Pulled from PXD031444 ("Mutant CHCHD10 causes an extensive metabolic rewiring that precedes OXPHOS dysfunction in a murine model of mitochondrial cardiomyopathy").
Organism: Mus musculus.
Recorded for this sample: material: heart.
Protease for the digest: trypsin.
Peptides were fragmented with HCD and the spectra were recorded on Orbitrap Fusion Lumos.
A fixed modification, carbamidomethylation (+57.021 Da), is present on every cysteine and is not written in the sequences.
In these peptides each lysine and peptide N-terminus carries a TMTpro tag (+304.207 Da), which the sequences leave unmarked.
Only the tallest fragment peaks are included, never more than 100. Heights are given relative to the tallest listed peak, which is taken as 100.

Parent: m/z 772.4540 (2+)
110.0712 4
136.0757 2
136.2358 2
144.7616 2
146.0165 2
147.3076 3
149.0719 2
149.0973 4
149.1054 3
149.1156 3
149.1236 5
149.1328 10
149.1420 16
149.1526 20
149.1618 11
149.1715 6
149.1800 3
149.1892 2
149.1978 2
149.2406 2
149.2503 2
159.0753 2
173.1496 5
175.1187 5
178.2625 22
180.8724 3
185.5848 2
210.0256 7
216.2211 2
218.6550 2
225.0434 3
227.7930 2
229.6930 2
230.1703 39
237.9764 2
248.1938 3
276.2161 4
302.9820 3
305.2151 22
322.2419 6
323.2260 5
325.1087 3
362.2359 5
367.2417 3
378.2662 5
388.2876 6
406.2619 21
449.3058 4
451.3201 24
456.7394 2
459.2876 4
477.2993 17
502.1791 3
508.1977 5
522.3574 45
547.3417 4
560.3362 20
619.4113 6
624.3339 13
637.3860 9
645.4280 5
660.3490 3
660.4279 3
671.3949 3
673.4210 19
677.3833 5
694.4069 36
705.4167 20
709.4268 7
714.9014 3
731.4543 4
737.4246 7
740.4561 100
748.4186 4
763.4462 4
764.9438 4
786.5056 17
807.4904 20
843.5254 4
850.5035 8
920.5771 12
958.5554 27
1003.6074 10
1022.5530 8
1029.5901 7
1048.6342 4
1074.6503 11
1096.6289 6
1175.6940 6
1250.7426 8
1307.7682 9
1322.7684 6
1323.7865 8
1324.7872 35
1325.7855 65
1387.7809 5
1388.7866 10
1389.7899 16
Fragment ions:
451.3201: y1
522.3574: y2
637.3860: y3
694.4069: y4
807.4904: y5
920.5771: y6
406.2619: b1
477.2993: b2
624.3339: b3
737.4246: b4
850.5035: b5
1022.5530: b7
677.3833: y4-NH3
1003.6074: y7-CH4SO
1074.6503: y8-CH4SO
459.2876: b2-H2O
560.3362: b3-CH4SO
673.4210: b4-CH4SO
786.5056: b5-CH4SO
843.5254: b6-CH4SO
958.5554: b7-CH4SO
1029.5901: b8-CH4SO
378.2662: a1
449.3058: a2
709.4268: a4
740.4561: parent-CH4SO^2
763.4462: parent-H2O^2
305.2151: tag ion
Best hit: TAM(ox)LLGDAK, 99%
Molecular formula: C55[13C]14H120N12[15N]4O20S | Mass error: -0.1 ppm | Share of listed intensity explained: 50% | Bonds covered: 8 of 8 | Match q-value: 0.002 | Species: Mus musculus | Observed mass: 1542.893 Da